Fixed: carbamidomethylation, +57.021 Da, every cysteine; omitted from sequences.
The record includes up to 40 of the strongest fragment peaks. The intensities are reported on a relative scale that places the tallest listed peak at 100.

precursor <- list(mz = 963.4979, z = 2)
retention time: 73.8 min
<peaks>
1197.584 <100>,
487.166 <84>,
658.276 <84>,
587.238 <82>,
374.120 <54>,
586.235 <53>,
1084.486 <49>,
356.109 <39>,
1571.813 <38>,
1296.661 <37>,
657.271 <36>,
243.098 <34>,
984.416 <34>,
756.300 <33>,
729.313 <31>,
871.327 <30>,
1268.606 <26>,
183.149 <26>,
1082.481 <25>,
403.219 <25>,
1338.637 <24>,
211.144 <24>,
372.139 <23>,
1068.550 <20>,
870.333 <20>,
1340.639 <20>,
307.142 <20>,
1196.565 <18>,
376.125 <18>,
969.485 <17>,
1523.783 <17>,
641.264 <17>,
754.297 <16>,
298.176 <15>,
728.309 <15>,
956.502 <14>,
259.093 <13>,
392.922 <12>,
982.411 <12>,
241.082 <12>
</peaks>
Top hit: KGYFPVNYVEVINPLSS
Confidence: 90%
Precursor mass error: -6.3 ppm
Matched intensity: 17%
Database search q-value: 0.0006
Neutral mass: 1924.981 Da
Residues whose order the peaks leave open: K1-Y8, I12-N13, P14-S17
Interpreted peaks: y4 (403.219); b8 (969.485); b9 (1068.550); b10 (1197.584); b11 (1296.661); b13 (1523.783)

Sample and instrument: Source species: Schistosoma mansoni. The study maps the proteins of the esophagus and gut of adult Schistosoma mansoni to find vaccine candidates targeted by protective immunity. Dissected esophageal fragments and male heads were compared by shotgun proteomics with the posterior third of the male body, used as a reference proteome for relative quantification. Recorded for this sample: material: esophageal fragment; time: adult, 45 days after mouse infection. Protein cleavage by trypsin.